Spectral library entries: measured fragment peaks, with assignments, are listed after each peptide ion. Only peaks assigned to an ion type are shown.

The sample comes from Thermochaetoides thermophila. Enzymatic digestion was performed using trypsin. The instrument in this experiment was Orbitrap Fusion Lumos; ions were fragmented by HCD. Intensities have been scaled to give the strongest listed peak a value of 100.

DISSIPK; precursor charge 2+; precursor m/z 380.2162
(201.123 100) <a2>
(226.155 11) <y2-H2O>
(229.118 6) <b2>
(244.165 77) <y2>
(357.250 3) <y3>
(444.282 2) <y4>
(531.314 24) <y5>
Confidence in the match: highly likely

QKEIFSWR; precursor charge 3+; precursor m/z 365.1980
(239.150 7) <b2-H2O>
(240.134 33) <b2-NH3>
(246.124 13) <internal SW-CO>
(258.145 6) <internal KE>
(274.119 10) <internal SW>
(344.172 8) <y2-NH3>
(361.199 27) <y2>
(368.193 6) <b3-H2O>
(369.177 23) <b3-NH3>
(386.204 13) <b3>
(448.230 100) <y3>
(482.261 8) <b4-NH3>
(577.288 6) <y4-H2O>
(595.299 30) <y4>
(708.382 7) <y5>
(837.425 6) <y6>
Confidence in the match: almost certain

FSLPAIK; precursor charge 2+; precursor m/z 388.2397
(183.149 3) <internal LP-CO>
(201.123 4) <internal SL>
(207.113 40) <a2>
(211.144 3) <internal LP>
(214.647 4) <y4++>
(217.097 9) <b2-H2O>
(235.108 19) <b2>
(242.186 77) <y2-H2O>
(260.197 41) <y2>
(282.181 37) <internal LPA>
(298.176 5) <internal SLP>
(330.181 4) <b3-H2O>
(331.234 13) <y3>
(369.213 14) <internal SLPA>
(395.265 5) <internal LPAI>
(410.277 3) <y4-H2O>
(428.286 100) <y4>
(541.370 25) <y5>
(628.402 49) <y6>
Confidence in the match: almost certain